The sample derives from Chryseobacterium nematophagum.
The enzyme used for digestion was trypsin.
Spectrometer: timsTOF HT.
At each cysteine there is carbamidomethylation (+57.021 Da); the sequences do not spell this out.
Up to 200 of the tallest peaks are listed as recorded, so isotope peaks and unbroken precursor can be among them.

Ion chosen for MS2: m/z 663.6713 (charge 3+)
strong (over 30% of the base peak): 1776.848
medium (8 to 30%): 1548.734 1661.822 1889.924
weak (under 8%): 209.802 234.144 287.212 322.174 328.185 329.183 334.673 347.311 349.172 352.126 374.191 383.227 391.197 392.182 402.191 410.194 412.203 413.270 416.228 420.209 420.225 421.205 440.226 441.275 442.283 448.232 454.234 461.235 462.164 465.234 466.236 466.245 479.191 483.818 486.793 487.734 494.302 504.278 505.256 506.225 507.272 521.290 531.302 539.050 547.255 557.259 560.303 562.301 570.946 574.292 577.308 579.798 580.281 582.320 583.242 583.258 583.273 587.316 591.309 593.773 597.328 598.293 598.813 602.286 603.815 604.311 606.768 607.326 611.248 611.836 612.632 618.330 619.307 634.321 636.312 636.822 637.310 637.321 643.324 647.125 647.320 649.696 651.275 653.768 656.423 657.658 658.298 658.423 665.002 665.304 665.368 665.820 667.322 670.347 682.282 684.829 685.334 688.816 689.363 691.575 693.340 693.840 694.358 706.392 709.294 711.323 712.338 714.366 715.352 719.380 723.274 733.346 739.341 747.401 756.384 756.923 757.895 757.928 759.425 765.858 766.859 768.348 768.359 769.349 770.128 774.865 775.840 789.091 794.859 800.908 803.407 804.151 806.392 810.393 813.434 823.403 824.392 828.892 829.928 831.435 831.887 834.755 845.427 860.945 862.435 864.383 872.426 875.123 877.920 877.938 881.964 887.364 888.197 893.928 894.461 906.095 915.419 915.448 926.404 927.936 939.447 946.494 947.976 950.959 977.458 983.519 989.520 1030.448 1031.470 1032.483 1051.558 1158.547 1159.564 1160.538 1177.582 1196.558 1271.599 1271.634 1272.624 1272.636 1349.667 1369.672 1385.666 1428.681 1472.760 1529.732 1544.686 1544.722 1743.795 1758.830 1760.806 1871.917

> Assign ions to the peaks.
234.144 is y2+, 328.185 is b3+, 349.172 is y3+, 391.197 is int. LYN, 392.182 is int. DLY, 420.209 is y4+, 441.275 is b4+, 504.278 is int. LYNL, 506.225 is int. DLYN, 583.273 is y5+, 636.312 is y11++, 657.658 is p-H2O+++, 684.829 is y12-NH3++, 685.334 is y12-NH3++ isotope, 693.340 is y12++, 693.840 is y12++ isotope, 711.323 is y6+, 765.858 is y13-H2O++, 768.348 is y7+, 769.349 is y7+ isotope, 774.865 is y13++, 915.419 is y8+, 1030.448 is y9+, 1158.547 is y10+, 1271.634 is y11+, 1272.636 is y11+ isotope, 1385.666 is y12+, 1548.734 is y13+, 1661.822 is y14+, 1758.830 is y15-H2O+, 1776.848 is y15+, 1871.917 is y16-H2O+, 1889.924 is y16+

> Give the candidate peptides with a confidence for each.
VIDLYNLKDFGQYADSK
Probability: 99%

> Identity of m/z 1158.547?
m/z 1158.547: y10+, the last 10 residues (KDFGQYADSK), charge 1+.